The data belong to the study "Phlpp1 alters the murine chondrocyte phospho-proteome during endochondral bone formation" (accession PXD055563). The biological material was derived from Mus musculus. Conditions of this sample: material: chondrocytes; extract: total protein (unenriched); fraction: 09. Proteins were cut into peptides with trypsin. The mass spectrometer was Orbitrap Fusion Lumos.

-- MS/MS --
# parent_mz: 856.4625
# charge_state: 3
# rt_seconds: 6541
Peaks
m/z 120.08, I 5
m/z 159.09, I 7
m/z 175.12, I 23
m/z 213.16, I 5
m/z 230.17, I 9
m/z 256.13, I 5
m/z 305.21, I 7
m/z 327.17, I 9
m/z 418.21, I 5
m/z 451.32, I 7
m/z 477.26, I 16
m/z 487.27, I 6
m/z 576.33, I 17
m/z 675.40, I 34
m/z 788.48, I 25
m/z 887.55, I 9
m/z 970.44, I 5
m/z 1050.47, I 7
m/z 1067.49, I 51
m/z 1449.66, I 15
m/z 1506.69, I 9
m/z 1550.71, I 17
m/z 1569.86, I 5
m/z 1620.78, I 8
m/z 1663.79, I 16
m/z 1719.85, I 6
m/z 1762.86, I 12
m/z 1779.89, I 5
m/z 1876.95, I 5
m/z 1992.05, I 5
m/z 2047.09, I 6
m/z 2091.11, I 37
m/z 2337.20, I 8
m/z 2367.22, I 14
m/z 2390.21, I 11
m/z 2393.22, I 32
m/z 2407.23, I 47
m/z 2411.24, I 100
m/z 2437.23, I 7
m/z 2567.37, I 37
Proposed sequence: (tmtpro)-GDVVIVLTGWRPGSGFTNTMR (prob. 0.90)
PTMs: a TMTpro tag on the N-terminus; Formula: C108[13C]7H184N30[15N]2O32S; Calculated mass: 2566.3651 Da; Precursor mass error: +0.2 ppm; Intensity explained: 54%; Bond coverage: 8 of 20; Measured neutral mass: 2566.366 Da; Residues the ladder does not order: G1-D2, L7-R11, G13-M20
Identified fragments:
imm. F: 120.08
imm. W: 159.09
y1: 175.12
int. VI: 213.16
whole tag: 305.21
b2: 477.26
b3: 576.33
b4: 675.40
b5: 788.48
b6: 887.55
y9: 970.44
y10-NH3: 1050.47
y10: 1067.49
y13-NH3: 1449.66
y14-NH3: 1550.71
y15-NH3: 1663.79
y16-NH3: 1762.86
y16: 1779.89
y18: 1992.05
y19: 2091.11
precursor: 2567.37